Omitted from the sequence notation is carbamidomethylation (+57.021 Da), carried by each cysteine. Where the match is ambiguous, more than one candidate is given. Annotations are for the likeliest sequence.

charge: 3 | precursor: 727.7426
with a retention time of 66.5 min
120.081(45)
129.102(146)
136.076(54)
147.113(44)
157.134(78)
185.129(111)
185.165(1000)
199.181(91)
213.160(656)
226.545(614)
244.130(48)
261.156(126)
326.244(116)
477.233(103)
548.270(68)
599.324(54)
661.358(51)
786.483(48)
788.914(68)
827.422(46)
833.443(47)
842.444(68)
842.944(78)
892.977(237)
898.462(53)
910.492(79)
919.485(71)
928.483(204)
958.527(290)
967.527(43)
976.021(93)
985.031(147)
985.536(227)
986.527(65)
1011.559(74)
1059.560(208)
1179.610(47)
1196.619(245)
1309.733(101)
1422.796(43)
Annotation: 147.113 is y1 +K | 261.156 is y2 +N | 477.233 is y4 +SE | 548.270 is y5 +A | 661.358 is y6 +L | 958.527 is y9 +PVT | 1059.560 is y10 +T | 1196.619 is y11 +H | 1309.733 is y12 +L | 1422.796 is y13 +L | 842.444 is y16^2+ +SSS | 892.977 is y17^2+ +T | 928.483 is y18^2+ +A | 985.031 is y19^2+ +I | 213.160 is b2 +VI | 326.244 is b3 +I | 129.102 is y1-H2O | 244.130 is y2-NH3 | 1179.610 is y11-NH3 | 833.443 is y16-H2O^2+ | 919.485 is y18-H2O^2+ | 976.021 is y19-H2O^2+ | 185.165 is a2 | 157.134 is internal-IA-CO | 185.129 is internal-IA | 842.944 is y16^2+ isotope | 985.536 is y19^2+ isotope
Top hit: VIIATSSSLLHTPVTLASENK (0.99)
Modifications: none | Chemical formula: C96H165N25O32 | Theoretical neutral mass: 2180.2052 Da | Cleavages seen: 14 of 20 | Measured neutral mass: 2180.206 Da | Residues the ladder does not order: V1-I2, P13-T15, S18-E19

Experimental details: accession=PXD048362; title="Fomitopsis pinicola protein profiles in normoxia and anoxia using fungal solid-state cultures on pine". This sample is of Fomitopsis pinicola origin. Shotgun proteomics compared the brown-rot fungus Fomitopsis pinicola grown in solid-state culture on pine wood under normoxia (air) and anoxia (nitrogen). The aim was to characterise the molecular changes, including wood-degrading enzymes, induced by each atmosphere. Proteins were proteolysed with trypsin. Source instrument: Orbitrap Exploris 480.